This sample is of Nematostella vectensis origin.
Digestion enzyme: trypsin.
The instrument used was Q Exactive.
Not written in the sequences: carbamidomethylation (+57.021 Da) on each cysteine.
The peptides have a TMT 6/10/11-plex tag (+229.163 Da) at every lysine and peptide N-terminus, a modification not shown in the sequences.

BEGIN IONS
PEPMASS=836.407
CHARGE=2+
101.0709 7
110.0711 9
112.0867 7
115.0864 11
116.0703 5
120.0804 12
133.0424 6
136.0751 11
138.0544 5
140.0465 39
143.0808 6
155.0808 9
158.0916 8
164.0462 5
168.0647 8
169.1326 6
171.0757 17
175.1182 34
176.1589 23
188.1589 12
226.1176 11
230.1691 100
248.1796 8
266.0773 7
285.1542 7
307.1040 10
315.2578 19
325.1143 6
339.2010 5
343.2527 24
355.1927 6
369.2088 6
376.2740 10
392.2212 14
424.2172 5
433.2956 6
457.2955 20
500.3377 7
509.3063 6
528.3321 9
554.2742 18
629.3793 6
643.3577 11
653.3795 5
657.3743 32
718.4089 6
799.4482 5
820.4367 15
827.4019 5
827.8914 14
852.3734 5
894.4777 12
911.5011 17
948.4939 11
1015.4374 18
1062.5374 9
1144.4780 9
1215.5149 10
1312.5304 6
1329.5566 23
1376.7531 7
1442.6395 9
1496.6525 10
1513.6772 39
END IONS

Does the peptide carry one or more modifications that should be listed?
No modifications to list.

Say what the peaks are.
230.1691 -> intact tag; 175.1182 -> y1; 657.3743 -> b4; 343.2527 -> b1; 1329.5566 -> y10; 457.2955 -> b2; 315.2578 -> a1; 1015.4374 -> y7; 820.4367 -> b5; 827.8914 -> p-NH3²⁺; 120.0804 -> imm. F; 948.4939 -> b6; 136.0751 -> imm. Y; 1215.5149 -> y9; 1062.5374 -> b7; 1144.4780 -> y8; 528.3321 -> b3; 158.0916 -> y1-NH3; 101.0709 -> imm. Q; 500.3377 -> a3; 112.0867 -> imm. R-NH3; 629.3793 -> a4; 1312.5304 -> y10-NH3; 133.0424 -> imm. C(cam); 852.3734 -> y6; 827.4019 -> p-H2O²⁺

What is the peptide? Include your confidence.
#1 LNAEYQNCFQR: very high

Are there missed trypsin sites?
Missed sites: 0.